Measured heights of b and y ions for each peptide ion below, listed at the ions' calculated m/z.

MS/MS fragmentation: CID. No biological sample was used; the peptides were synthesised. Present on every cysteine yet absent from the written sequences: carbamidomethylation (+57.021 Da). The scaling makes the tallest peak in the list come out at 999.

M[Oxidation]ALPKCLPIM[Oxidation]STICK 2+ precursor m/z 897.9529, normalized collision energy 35
<pre>
(307.143) 131 y2
(332.164) 152 b3
(420.228) 66 y3
(429.217) 34 b4
(464.243) 18 b8(2+)
(483.243) 13 y8(2+)
(520.785) 17 b9(2+)
(521.275) 62 y4
(557.312) 38 b5
(594.303) 76 b10(2+)
(608.307) 109 y5
(637.819) 20 b11(2+)
(688.343) 53 b12(2+)
(717.342) 50 b6
(732.375) 999 y12(2+)
(744.885) 102 b13(2+)
(755.343) 87 y6
(788.917) 276 y13(2+)
(824.900) 116 b14(2+)
(830.426) 195 b7
(868.427) 230 y7
(927.479) 15 b8
(965.479) 469 y8
(1040.563) 65 b9
(1078.563) 161 y9
(1187.599) 37 b10
(1238.594) 210 y10
(1274.630) 36 b11
(1366.689) 34 y11
(1375.678) 30 b12
(1463.742) 480 y12
(1488.762) 92 b13
(1576.826) 10 y13
(1647.863) 3 y14
(1648.793) 20 b14
</pre>

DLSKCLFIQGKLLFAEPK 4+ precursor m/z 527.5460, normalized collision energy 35
<pre>
(147.113) 1 y1
(187.108) 9 y3(2+)
(222.626) 5 y4(2+)
(229.118) 143 b2
(244.166) 71 y2
(296.160) 114 y5(2+)
(302.642) 8 b5(2+)
(316.150) 15 b3
(359.184) 64 b6(2+)
(373.208) 27 y3
(377.557) 110 y10(3+)
(415.252) 495 y11(3+)
(432.718) 388 b7(2+)
(444.245) 194 y4
(464.275) 188 y12(3+)
(473.292) 21 y8(2+)
(489.260) 282 b8(2+)
(501.803) 426 y9(2+)
(501.969) 426 y13(3+)
(506.290) 111 b13(3+)
(553.289) 113 b9(2+)
(555.313) 101 y14(3+)
(565.832) 999 y10(2+)
(578.992) 28 b15(3+)
(581.800) 17 b10(2+)
(591.314) 351 y5
(598.011) 94 y15(3+)
(604.276) 53 b5
(622.374) 995 y11(2+)
(645.847) 78 b11(2+)
(654.357) 37 b17(3+)
(664.717) 24 y17(3+)
(695.908) 182 y12(2+)
(702.389) 564 b12(2+)
(704.398) 53 y6
(717.360) 222 b6
(752.450) 34 y13(2+)
(758.931) 318 b13(2+)
(817.482) 15 y7
(832.466) 72 y14(2+)
(864.428) 340 b7
(867.984) 16 b15(2+)
(896.513) 2 y15(2+)
(932.505) 1 b16(2+)
(945.577) 2 y8
(977.512) 48 b8
(996.571) 1 y17(2+)
(1002.598) 5 y9
(1105.571) 3 b9
(1162.593) 1 b10
</pre>

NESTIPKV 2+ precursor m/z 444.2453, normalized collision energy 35
<pre>
(244.093) 472 b2
(246.181) 147 y2
(279.186) 4 y5(2+)
(322.703) 1 y6(2+)
(331.125) 63 b3
(343.234) 673 y3
(385.706) 323 b7(2+)
(387.224) 49 y7(2+)
(432.173) 41 b4
(456.318) 97 y4
(545.257) 173 b5
(557.366) 171 y5
(642.309) 229 b6
(644.398) 999 y6
(770.404) 183 b7
(773.440) 23 y7
</pre>

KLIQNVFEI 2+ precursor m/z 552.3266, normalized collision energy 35
<pre>
(242.168) 75 b4(2+)
(242.186) 75 b2
(261.145) 113 y2
(299.190) 2 b5(2+)
(348.724) 27 b6(2+)
(355.270) 77 b3
(408.213) 266 y3
(422.258) 116 b7(2+)
(483.329) 113 b4
(486.779) 999 b8(2+)
(507.281) 96 y4
(597.372) 53 b5
(621.324) 57 y5
(696.440) 338 b6
(749.383) 70 y6
(843.509) 575 b7
(862.467) 104 y7
(972.551) 676 b8
(975.551) 5 y8
</pre>

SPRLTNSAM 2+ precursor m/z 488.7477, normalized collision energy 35
<pre>
(150.058) 262 y1
(185.092) 11 b2
(221.095) 113 y2
(278.166) 14 b5(2+)
(308.127) 56 y3
(335.188) 20 b6(2+)
(341.193) 64 b3
(378.704) 97 b7(2+)
(396.705) 373 y7(2+)
(414.222) 969 b8(2+)
(422.170) 90 y4
(445.232) 22 y8(2+)
(454.277) 64 b4
(523.218) 27 y5
(555.325) 148 b5
(636.302) 45 y6
(669.368) 160 b6
(756.400) 229 b7
(792.403) 34 y7
(827.437) 999 b8
(889.456) 1 y8
</pre>

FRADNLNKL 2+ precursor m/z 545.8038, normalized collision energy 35
<pre>
(244.166) 16 y4(2+)
(260.197) 155 y2
(301.187) 5 y5(2+)
(302.646) 7 b5(2+)
(304.177) 70 b2
(359.188) 17 b6(2+)
(374.240) 74 y3
(375.214) 21 b3
(394.219) 2 y7(2+)
(416.209) 24 b7(2+)
(472.270) 123 y8(2+)
(480.257) 161 b8(2+)
(487.324) 18 y4
(490.241) 607 b4
(601.367) 276 y5
(604.284) 165 b5
(716.394) 14 y6
(717.368) 837 b6
(787.431) 52 y7
(831.411) 999 b7
(943.532) 22 y8
(959.506) 85 b8
</pre>

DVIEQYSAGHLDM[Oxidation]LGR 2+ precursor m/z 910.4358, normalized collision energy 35
<pre>
(328.187) 92 b3
(345.224) 58 y3
(457.229) 103 b4
(492.260) 283 y4
(493.248) 62 y9(2+)
(536.764) 1 y10(2+)
(585.288) 63 b5
(607.287) 298 y5
(607.296) 298 b11(2+)
(618.296) 82 y11(2+)
(664.810) 49 b12(2+)
(682.325) 219 y12(2+)
(720.371) 378 y6
(738.327) 209 b13(2+)
(746.846) 386 y13(2+)
(748.351) 286 b6
(803.388) 561 y14(2+)
(823.380) 31 b15(2+)
(835.383) 108 b7
(852.922) 233 y15(2+)
(857.430) 399 y7
(914.451) 47 y8
(963.442) 59 b9
(985.488) 425 y9
(1072.520) 999 y10
(1100.501) 243 b10
(1213.585) 228 b11
(1235.584) 534 y11
(1328.612) 395 b12
(1363.642) 160 y12
(1475.647) 86 b13
(1492.685) 129 y13
(1588.731) 110 b14
(1605.769) 12 y14
(1645.753) 44 b15
</pre>

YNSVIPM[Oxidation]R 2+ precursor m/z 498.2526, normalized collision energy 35
<pre>
(175.119) 15 y1
(278.114) 408 b2
(316.183) 1 y5(2+)
(322.154) 8 y2
(359.699) 10 y6(2+)
(365.146) 93 b3
(416.721) 21 y7(2+)
(419.207) 999 y3
(464.214) 120 b4
(532.291) 572 y4
(577.298) 292 b5
(631.360) 209 y5
(674.351) 4 b6
(718.392) 639 y6
(821.386) 21 b7
(832.435) 20 y7
</pre>